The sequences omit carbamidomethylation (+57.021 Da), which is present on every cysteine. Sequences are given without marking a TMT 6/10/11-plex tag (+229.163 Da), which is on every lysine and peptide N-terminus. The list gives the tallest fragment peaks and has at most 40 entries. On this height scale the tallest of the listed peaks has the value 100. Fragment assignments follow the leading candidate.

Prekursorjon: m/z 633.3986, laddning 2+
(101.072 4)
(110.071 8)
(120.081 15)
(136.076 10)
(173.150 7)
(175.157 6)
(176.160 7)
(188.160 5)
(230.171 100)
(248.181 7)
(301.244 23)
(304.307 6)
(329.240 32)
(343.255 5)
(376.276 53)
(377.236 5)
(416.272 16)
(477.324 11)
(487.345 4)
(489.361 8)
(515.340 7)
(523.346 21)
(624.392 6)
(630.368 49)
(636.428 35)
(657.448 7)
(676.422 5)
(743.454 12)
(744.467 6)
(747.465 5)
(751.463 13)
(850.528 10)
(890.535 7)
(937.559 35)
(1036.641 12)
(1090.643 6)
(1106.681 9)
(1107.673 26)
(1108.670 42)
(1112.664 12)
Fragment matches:
whole tag: 230.171
y1: 376.276
b4: 630.368
y6: 937.559
y3: 636.428
b1: 329.240
a1: 301.244
y2: 523.346
b2: 416.272
imm(F): 120.081
y4: 751.463
b5: 743.454
y5: 850.528
b3: 515.340
p-H2O++: 624.392
a3: 487.345
Sequence: VSVDIFK
Estimated confidence: 0.99
Lower-ranked matches: none in contention
PTMs: only the fixed ones; Chemical formula: C54[13C]8H102N10[15N]2O15; Theoretical neutral mass: 1264.7797 Da; Bond coverage: 6 of 6; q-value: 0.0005; Protein: ATP-binding cassette sub-family A member 2 (Abca2, Q9ESR9); Location: 574-580; Organism: Rattus norvegicus; Order not shown by the fragments: none

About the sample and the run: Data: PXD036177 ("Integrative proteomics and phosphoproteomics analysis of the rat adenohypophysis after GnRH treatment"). The biological source of the sample is Rattus norvegicus. Conditions of this sample: material: adenohypophysis; multiplexed conditions: negative control and GnRH (gonadorelin) treated. The protein sample was treated with trypsin for digestion. Mass spectrometer: Q Exactive HF. Fragmentation method: HCD.